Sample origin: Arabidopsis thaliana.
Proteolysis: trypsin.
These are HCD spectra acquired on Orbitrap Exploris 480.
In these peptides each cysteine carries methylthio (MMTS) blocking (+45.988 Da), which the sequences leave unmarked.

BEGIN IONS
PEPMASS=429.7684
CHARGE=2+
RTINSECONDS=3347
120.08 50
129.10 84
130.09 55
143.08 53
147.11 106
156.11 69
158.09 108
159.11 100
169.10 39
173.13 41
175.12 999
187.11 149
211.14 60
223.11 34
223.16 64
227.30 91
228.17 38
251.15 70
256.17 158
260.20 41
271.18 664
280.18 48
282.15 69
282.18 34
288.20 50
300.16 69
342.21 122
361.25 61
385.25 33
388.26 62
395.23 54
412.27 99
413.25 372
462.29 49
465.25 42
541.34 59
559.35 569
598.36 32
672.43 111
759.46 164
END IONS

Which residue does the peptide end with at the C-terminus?
It is lysine (K).

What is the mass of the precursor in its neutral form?
857.522 Da = 2 × (m/z − 1.00728).

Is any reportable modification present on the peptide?
None to report.

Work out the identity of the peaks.
129.10 → y(1)-H2O
130.09 → y(1)-NH3
147.11 → y(1)
159.11 → a(2)
169.10 → b(2)-H2O
187.11 → b(2)
260.20 → y(2)
280.18 → y(5)++
282.15 → internal PTT-H2O
282.18 → b(3)-H2O
300.16 → internal PTT
361.25 → y(3)
462.29 → y(4)
541.34 → y(5)-H2O
559.35 → y(5)
672.43 → y(6)
759.46 → y(7)

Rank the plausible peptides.
VSIPTTLK (almost certain)

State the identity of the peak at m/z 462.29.
m/z 462.29 is due to y(4), that is, the last 4 residues (TTLK), charge 1+.